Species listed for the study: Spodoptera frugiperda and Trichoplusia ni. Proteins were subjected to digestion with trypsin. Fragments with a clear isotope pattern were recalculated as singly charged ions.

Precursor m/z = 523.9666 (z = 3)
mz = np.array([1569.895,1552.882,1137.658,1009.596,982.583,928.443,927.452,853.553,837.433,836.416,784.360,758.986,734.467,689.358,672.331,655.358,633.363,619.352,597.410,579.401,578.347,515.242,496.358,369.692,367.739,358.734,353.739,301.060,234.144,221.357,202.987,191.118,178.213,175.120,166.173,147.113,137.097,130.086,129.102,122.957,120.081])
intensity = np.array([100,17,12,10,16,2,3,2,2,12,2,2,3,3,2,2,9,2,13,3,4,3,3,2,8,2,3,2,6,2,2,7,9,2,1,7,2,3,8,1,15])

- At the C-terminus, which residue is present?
  Lysine (K)

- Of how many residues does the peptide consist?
  13 residues long.

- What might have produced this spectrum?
  RLILTHFQQQASK
ID confidence: 0.99

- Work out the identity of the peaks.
  120.08: imm(F); 129.10: y1-H2O; 130.09: y1-NH3; 147.11: y1; 234.14: y2; 358.73: b6-H2O++; 367.74: b6++; 496.36: b4; 579.40: b5-H2O; 597.41: b5; 633.36: b10++; 672.33: y6-NH3; 689.36: y6; 734.47: b6; 836.42: y7; 1009.60: b8; 1137.66: b9; 1569.90: precursor

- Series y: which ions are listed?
  y1, y2, y6 and y7.

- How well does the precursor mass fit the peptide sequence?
  Taking 523.9668 as the calculated m/z, the error equals -0.5 ppm.

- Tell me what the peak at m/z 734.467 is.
  m/z 734.467 is labelled b6, which refers to the first 6 residues (RLILTH), charge 1+.